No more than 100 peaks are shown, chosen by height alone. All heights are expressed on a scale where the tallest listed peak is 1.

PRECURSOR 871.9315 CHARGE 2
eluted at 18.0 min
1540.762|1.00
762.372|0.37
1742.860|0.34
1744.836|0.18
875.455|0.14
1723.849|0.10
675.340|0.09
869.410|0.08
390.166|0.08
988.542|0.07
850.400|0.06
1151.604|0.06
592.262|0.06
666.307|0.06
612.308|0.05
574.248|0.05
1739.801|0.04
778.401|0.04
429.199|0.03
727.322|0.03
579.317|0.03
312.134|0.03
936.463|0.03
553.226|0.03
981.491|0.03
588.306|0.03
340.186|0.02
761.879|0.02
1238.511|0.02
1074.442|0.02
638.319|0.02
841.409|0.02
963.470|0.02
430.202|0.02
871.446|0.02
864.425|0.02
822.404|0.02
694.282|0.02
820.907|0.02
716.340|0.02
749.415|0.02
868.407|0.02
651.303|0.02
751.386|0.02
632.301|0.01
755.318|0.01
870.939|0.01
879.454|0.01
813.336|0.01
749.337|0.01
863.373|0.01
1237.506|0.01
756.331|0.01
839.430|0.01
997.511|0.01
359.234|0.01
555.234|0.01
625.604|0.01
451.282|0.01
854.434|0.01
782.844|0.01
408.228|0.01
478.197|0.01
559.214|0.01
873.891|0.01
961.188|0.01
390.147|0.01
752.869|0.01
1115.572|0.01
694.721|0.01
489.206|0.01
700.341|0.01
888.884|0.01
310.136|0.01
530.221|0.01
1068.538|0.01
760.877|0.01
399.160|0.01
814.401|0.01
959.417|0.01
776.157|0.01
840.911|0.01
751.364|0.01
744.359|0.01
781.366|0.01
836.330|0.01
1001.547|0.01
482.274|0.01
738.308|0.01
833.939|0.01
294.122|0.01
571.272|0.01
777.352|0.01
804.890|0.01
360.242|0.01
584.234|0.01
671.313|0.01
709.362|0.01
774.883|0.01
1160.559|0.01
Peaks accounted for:
| m/z | ion |
|---|---|
| 359.234 | y(3) |
| 588.306 | y(5) |
| 675.340 | y(6) |
| 762.372 | y(7) |
| 875.455 | y(8) |
| 988.542 | y(9) |
| 1151.604 | y(10) |
| 1540.762 | y(13) |
| 429.199 | b(4) |
| 592.262 | b(5) |
| 755.318 | b(6) |
| 868.407 | b(7) |
| 981.491 | b(8) |
| 744.359 | y(7)-H2O |
| 761.879 | y(13)-H2O(2+) |
| 574.248 | b(5)-H2O |
| 850.400 | b(7)-H2O |
| 963.470 | b(8)-H2O |
| 1742.860 | parent |
| 390.166 | int(PEY) |
| 553.226 | int(PEYY) |
| 430.202 | b(4)+i |
ID: TTPEYYLISSNDAIR [0.99]
Formula: C77H119N19O27; Theoretical neutral mass: 1741.8523 Da; Error: -2.2 ppm; Matched intensity: 63%; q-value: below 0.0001

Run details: The sample was prepared from Saccharomyces cerevisiae. Conditions of this sample: strain: BY4741; material: isolated vacuoles; genotype: wild type; time: stationary phase. The proteins had been digested by trypsin.